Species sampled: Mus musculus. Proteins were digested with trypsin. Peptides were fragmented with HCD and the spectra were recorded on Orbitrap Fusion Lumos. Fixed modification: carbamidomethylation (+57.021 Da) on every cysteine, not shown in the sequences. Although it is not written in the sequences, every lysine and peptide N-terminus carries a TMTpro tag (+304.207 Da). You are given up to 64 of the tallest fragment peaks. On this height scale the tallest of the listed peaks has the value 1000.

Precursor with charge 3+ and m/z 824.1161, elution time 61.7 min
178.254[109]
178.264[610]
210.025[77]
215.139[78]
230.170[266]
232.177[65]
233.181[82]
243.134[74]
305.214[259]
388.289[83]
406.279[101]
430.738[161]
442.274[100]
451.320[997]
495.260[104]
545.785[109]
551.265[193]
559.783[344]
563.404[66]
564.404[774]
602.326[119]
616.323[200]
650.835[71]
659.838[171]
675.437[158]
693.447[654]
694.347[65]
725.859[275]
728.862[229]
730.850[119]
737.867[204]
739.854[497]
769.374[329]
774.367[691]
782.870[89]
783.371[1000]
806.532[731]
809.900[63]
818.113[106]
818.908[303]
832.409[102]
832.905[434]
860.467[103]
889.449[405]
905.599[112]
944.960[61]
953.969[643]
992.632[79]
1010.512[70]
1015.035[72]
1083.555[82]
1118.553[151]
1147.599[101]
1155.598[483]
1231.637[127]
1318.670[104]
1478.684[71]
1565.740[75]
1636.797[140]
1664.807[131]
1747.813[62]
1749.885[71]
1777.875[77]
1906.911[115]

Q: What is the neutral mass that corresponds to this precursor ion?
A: The expression (m/z − 1.00728) × 3 evaluates to 2469.326 Da.

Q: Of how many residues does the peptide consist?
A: 15 residues.

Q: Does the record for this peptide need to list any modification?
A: No, nothing to report.

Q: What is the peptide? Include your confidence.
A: HFRDEELSCSVLELK
Match probability: 99%

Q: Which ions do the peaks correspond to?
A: [(451.32, "y1"), (564.40, "y2"), (693.45, "y3"), (806.53, "y4"), (905.60, "y5"), (992.63, "y6"), (1015.04, "y14++"), (442.27, "b1"), (860.47, "b4"), (430.74, "b4++"), (495.26, "b5++"), (1118.55, "b6"), (559.78, "b6++"), (1231.64, "b7"), (616.32, "b7++"), (1318.67, "b8"), (659.84, "b8++"), (739.85, "b9++"), (1565.74, "b10"), (783.37, "b10++"), (1664.81, "b11"), (832.91, "b11++"), (1777.88, "b12"), (889.45, "b12++"), (953.97, "b13++"), (1010.51, "b14++"), (675.44, "y3-H2O"), (551.27, "b6-NH3++"), (650.84, "b8-H2O++"), (730.85, "b9-H2O++"), (774.37, "b10-H2O++"), (944.96, "b13-H2O++"), (1749.89, "a12"), (818.11, "p-H2O+++"), (215.14, "int(EL-CO)"), (243.13, "int(EL)"), (305.21, "tag ion")]